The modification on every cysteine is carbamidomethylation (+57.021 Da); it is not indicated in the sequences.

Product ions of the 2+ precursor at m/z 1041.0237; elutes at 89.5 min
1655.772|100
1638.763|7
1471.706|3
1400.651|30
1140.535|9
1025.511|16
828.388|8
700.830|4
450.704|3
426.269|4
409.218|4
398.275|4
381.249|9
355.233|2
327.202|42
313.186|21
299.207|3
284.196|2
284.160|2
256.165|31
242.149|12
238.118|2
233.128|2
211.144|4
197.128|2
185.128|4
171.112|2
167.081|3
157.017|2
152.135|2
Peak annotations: AV internal = 171.112, AI internal = 185.128, VP internal = 197.128, b3 = 256.165, VPS internal = 284.160, IAV internal = 284.196, a4 = 299.207, b4 = 327.202, AIAV internal = 355.233, IAVP internal = 381.249, a5 = 398.275, y3 = 409.218, b5 = 426.269, y11^2 = 700.830, y14^2 = 828.388, y8 = 1025.511, y9 = 1140.535, y11 = 1400.651, y14 = 1655.772
First choice: AAIAVPSAPYDITCLESFR
Estimated probability: 0.90
Elemental formula: C93H145N23O29S
Calculated mass: 2080.0299 Da
Explained intensity: 82%
Cleavages seen: 7 of 18
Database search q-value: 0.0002
Measured neutral mass: 2080.033 Da

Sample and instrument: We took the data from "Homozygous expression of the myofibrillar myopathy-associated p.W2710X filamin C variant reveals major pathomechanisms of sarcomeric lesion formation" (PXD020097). Sample species: Mus musculus. Conditions of this sample: material: soleus muscle fiber sarcoplasm, laser-microdissected; extract: tryptic digest. enzyme=trypsin. Instrument | Q Exactive.